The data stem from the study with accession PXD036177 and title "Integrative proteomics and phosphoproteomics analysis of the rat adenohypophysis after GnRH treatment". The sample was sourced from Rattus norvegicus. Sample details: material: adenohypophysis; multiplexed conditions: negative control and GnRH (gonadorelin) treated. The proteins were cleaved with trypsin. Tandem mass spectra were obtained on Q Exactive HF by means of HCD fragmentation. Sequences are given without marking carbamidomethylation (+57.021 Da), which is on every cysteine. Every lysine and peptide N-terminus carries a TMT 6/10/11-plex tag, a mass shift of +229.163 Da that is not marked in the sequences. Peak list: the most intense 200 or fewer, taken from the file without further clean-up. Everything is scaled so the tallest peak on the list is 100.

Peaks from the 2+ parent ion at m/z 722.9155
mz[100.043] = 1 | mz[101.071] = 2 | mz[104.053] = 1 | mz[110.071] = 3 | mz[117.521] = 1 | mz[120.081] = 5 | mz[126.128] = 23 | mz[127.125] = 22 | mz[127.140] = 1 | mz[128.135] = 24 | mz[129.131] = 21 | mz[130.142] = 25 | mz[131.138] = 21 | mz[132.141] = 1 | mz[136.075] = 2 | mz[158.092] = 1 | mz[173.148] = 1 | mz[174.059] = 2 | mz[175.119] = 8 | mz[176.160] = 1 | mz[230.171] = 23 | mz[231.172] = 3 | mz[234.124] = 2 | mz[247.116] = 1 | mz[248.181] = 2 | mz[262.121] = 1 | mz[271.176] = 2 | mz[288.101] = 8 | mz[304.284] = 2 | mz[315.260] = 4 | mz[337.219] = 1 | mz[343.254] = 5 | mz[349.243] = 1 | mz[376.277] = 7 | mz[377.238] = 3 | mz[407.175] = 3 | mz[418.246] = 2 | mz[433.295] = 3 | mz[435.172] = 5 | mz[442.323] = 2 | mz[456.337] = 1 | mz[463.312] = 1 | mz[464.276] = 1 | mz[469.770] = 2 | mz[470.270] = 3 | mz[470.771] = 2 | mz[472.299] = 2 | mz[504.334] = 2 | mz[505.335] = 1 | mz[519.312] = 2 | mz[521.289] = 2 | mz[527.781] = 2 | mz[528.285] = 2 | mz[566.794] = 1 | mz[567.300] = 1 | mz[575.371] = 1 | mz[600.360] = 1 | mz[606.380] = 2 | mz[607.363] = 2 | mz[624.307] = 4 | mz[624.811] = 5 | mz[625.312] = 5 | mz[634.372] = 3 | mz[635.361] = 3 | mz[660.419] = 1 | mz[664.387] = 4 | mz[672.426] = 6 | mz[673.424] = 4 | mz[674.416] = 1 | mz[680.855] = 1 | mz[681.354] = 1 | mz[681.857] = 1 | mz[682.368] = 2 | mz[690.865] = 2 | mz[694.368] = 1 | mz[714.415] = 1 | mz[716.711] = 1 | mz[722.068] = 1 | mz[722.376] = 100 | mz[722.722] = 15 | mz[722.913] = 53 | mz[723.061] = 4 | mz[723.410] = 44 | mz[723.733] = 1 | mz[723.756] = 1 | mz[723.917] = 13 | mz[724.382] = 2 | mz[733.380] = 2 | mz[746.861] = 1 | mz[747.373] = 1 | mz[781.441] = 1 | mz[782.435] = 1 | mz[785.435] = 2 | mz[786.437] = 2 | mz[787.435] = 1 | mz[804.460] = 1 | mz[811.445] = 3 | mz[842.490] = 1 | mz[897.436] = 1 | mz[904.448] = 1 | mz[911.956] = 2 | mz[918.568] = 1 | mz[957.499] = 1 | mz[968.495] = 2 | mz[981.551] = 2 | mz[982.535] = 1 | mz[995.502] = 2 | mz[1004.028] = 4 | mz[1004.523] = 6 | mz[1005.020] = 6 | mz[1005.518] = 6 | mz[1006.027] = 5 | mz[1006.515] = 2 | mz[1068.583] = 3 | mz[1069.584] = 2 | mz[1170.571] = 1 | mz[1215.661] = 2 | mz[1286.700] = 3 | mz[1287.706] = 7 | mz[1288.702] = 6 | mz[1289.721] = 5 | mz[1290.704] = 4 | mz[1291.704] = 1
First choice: FSGLFGGSSK, 99%
Mods: only the fixed ones
Theoretical neutral mass: 1443.8128 Da
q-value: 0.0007
Source protein: Alpha-soluble NSF attachment protein (Napa, P54921)
Location: 28-37
Peptide ends: one end was not made by the enzyme
Fragment annotation: imm F at 120.08, reporter at 126.13, reporter at 127.13, reporter at 128.14, reporter at 129.13, reporter at 130.14, reporter at 131.14, reporter iso1 at 132.14, intact tag at 230.17, intact tag iso1 at 231.17, a1 at 349.24, y1 at 376.28, b1 at 377.24, y2 at 463.31, b2 at 464.28, b3 at 521.29, a4 at 606.38, y4 at 607.36, b4 at 634.37, y5 at 664.39, prec^2 at 722.91, prec^2 iso1 at 723.41, prec^2 iso2 at 723.92, b5 at 781.44, y6 at 811.45, y8 at 981.55, b8 at 982.54, y9 at 1068.58, y9 iso1 at 1069.58